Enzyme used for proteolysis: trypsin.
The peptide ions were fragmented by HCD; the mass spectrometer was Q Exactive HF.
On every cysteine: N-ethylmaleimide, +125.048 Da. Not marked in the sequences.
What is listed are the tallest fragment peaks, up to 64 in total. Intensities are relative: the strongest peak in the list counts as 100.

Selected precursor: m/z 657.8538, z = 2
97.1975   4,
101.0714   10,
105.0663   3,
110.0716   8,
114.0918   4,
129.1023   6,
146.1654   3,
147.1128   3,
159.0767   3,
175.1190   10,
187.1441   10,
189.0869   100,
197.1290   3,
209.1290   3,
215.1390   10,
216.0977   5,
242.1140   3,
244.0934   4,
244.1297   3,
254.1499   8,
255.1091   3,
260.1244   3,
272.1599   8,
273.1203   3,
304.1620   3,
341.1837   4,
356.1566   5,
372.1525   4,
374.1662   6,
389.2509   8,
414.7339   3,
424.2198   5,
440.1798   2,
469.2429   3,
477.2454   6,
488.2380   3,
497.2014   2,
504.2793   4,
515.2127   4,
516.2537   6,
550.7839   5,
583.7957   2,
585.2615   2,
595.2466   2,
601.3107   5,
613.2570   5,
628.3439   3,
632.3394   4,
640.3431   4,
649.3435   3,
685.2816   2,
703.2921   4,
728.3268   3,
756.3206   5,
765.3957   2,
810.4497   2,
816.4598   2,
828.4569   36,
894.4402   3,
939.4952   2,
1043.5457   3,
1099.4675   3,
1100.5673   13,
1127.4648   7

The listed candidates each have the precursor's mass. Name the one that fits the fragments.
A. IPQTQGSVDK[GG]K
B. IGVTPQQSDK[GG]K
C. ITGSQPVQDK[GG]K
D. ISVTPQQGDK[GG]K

Select C (ITGSQPVQDK[GG]K).

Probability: 99%
Assignments:
147.1128  y1
389.2509  y2
504.2793  y3
632.3394  y4
828.4569  y6
414.7339  y6++
1043.5457  y8
1100.5673  y9
550.7839  y9++
601.3107  y10++
215.1390  b2
272.1599  b3
129.1023  y1-H2O
810.4497  y6-H2O
939.4952  y7-NH3
197.1290  b2-H2O
254.1499  b3-H2O
341.1837  b4-H2O
469.2429  b5-H2O
187.1441  a2
649.3435  prec-NH3++
255.1091  internal GSQ-H2O
273.1203  internal GSQ
374.1662  internal TGSQ
101.0714  Q immonium